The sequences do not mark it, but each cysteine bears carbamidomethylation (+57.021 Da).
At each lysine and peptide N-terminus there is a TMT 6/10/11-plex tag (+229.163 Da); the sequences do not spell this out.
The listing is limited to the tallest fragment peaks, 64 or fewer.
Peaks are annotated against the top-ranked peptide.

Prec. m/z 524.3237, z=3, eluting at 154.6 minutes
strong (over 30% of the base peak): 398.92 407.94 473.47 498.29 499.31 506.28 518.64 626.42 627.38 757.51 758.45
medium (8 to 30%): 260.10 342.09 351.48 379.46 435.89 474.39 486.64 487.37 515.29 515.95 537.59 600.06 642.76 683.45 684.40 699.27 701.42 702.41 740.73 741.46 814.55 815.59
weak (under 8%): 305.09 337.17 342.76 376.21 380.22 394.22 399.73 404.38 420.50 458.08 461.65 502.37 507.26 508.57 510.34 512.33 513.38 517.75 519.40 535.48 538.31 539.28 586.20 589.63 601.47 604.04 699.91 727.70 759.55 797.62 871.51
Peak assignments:
y6(2+)	379.46
b6-H2O(2+)	398.92
b6(2+)	407.94
y7(2+)	435.89
b7(2+)	473.47
y8(2+)	486.64
b3	487.37
y4	498.29
precursor-H2O(3+)	518.64
b8(2+)	537.59
y5	626.42
b10(2+)	642.76
b5-H2O	683.45
b5-H2O+i	684.40
b11(2+)	699.27
b5	701.42
y6	757.51
b6	814.55
Candidates:
#1 SAVITIMQPILR - confident, 99%
Modified residues: only the fixed ones
Chemical formula: C68[13C]4H128N17[15N]O18S
Calculated monoisotopic mass: 1569.9479 Da
Matched intensity: 58%
From protein: Inositol 1,4,5-trisphosphate-gated calcium channel ITPR1 (ITPR1, Q14643)
Protein's organism: Homo sapiens
Termini: one end was not made by the enzyme
Order not fixed by the main ion series: S1-V3, P9-I10

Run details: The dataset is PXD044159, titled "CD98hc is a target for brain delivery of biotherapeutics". Organism of origin: Homo sapiens. The sample was digested using trypsin. The fragmentation method was CID, and the measurements were made on Orbitrap Fusion. Fragment tolerance: 0.5 m/z.